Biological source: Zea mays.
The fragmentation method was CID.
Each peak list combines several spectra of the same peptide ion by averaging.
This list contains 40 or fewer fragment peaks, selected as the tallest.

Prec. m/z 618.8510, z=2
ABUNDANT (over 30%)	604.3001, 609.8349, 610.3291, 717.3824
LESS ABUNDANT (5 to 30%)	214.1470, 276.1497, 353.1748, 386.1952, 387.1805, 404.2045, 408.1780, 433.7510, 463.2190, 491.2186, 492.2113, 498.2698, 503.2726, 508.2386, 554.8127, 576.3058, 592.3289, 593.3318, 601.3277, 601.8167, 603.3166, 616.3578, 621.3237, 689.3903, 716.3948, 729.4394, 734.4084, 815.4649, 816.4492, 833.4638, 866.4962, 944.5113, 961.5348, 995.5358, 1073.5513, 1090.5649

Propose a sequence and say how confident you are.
{"QLEHLIVQEK": 0.99}

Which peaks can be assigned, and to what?
214.1470 a2+
276.1497 y2+
353.1748 b3-H2O+
386.1952 y3-H2O+
387.1805 y3-NH3+
404.2045 y3+
433.7510 y7++
491.2186 b4-NH3+
498.2698 y8++
503.2726 y4+
508.2386 b4+
554.8127 y9++
593.3318 a5+
603.3166 b5-H2O+
604.3001 b5-NH3+
609.8349 precursor-H2O++
610.3291 precursor-NH3++
616.3578 y5+
621.3237 b5+
716.3948 b6-H2O+
717.3824 b6-NH3+
729.4394 y6+
734.4084 b6+
815.4649 b7-H2O+
816.4492 b7-NH3+
833.4638 b7+
866.4962 y7+
944.5113 b8-NH3+
961.5348 b8+
995.5358 y8+
1073.5513 b9-NH3+
1090.5649 b9+

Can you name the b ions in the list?
b4, b5, b6, b7, b8 and b9.

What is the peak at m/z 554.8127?
m/z 554.8127 is assigned as y9++, that is, the last 9 residues (LEHLIVQEK), charge 2+.

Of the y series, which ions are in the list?
y2, y3, y4, y5, y6, y7, y8 and y9.